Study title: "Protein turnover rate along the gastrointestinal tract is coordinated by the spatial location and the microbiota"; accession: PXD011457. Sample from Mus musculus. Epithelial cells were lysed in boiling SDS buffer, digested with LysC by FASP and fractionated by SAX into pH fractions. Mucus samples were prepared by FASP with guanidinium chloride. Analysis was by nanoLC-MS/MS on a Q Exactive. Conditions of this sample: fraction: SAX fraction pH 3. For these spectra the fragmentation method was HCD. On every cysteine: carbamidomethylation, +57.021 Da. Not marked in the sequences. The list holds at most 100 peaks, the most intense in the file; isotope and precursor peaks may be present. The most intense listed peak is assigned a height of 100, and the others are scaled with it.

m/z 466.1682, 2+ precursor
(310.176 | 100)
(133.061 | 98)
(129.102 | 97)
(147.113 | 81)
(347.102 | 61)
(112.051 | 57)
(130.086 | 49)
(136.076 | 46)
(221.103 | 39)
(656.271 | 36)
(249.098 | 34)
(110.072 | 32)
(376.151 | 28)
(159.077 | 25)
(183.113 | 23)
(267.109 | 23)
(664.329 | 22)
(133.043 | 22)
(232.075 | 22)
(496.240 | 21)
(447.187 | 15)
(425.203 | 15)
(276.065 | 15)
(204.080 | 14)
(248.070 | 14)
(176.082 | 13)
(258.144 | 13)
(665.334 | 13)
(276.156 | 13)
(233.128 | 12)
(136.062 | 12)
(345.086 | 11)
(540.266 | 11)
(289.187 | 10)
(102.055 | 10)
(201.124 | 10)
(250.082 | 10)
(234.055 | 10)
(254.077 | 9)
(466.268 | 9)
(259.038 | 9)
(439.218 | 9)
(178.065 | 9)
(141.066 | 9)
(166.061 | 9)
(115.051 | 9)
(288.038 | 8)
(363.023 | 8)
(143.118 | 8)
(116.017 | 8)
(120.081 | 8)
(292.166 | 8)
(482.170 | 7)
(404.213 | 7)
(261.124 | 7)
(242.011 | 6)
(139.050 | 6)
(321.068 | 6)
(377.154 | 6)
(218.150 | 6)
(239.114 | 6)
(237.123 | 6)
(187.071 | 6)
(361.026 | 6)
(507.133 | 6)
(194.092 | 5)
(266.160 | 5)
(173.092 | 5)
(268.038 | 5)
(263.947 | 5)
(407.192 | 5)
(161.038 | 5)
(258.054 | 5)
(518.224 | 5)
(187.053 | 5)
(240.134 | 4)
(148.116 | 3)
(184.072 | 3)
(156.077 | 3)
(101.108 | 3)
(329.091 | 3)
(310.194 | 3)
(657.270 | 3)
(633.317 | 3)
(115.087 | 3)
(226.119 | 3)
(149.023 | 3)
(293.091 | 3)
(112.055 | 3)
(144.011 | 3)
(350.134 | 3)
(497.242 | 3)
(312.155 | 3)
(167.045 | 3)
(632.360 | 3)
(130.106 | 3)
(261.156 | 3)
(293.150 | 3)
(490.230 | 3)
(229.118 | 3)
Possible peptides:
  DCCADYK [0.99]
PTMs: only the fixed ones
Formula: C36H54N10O15S2
Error: +0.7 ppm
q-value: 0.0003
Protein match: Ectonucleotide pyrophosphatase/phosphodiesterase family member 3 (Enpp3, Q6DYE8)
Residues: 124-130
Taxon: Mus musculus
Observed mass: 930.322 Da
Residues whose order the peaks leave open: D1-C2
Interpreted peaks: [(101.108, "imm. K"), (129.102, "y1-H2O+"), (130.086, "y1-NH3+"), (130.106, "y1-H2O+ 13C"), (133.043, "imm. C(cam)"), (136.076, "imm. Y"), (147.113, "y1+"), (148.116, "y1+ 13C"), (248.070, "a2+"), (258.054, "b2-H2O+"), (276.065, "b2+"), (292.166, "y2-H2O+"), (293.150, "y2-NH3+"), (310.176, "y2+"), (347.102, "internal-CAD"), (350.134, "internal-ADY"), (407.192, "y3-H2O+"), (425.203, "y3+"), (496.240, "y4+"), (497.242, "y4+ 13C"), (507.133, "b4+"), (656.271, "y5+"), (657.270, "y5+ 13C")]